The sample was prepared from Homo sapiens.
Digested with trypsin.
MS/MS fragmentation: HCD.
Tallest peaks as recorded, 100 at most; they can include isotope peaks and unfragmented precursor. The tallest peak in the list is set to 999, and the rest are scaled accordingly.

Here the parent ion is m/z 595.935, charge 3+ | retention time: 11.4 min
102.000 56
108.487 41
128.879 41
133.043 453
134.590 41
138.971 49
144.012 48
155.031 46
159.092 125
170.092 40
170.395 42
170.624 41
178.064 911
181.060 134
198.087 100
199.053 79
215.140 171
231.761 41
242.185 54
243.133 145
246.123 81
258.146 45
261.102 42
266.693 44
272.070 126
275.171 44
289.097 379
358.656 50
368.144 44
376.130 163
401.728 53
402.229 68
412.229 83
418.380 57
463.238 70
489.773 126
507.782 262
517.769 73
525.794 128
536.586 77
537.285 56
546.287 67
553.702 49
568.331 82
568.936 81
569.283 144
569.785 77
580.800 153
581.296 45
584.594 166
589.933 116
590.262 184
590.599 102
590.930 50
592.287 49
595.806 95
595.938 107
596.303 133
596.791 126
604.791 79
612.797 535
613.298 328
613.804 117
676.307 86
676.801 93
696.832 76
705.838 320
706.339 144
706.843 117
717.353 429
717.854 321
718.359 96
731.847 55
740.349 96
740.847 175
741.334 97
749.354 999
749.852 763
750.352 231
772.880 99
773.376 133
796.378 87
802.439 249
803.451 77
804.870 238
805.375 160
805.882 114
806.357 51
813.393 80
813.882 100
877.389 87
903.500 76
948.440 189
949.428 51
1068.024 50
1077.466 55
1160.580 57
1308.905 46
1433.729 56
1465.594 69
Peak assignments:
749.354	y12^2
749.852	y12^2 iso1
612.797	y10^2
133.043	a1
717.353	y12-CH4SO^2
289.097	b2
613.298	y10^2 iso1
717.854	y12-CH4SO^2 iso1
705.838	y11^2
802.439	y6
804.870	y13-NH3^2
750.352	y12^2 iso2
590.262	parent-NH3^3
740.847	y12-NH3^2
376.130	b3
805.375	y13-NH3^2 iso1
580.800	y10-CH4SO^2
706.339	y11^2 iso1
569.283	y9^2
272.070	b2-NH3
159.092	Imm-W
706.843	y11^2 iso2
613.804	y10^2 iso2
589.933	parent-H2O^3
805.882	y13-NH3^2 iso2
595.938	parent^3
590.599	parent-NH3^3 iso1
718.359	y12-CH4SO^2 iso2
740.349	y12-H2O^2
412.229	y3
568.331	y4
813.393	y13^2
569.785	y9^2 iso1
903.500	y7
696.832	y11-H2O^2
537.285	y9-CH4SO^2
401.728	y6^2
590.930	parent-NH3^3 iso2
581.296	y10-CH4SO^2 iso1
258.146	y2-NH3
275.171	y2
261.102	a2
Best match: C[Carbamidomethyl]QSWSSM[Oxidation]TPHRHQK (confidence 0.99)
Mods: carbamidomethylation on C1 and oxidation on M7
Formula: C73H112N26O23S2
Cleavages seen: 10 of 13
Neutral mass: 1784.783 Da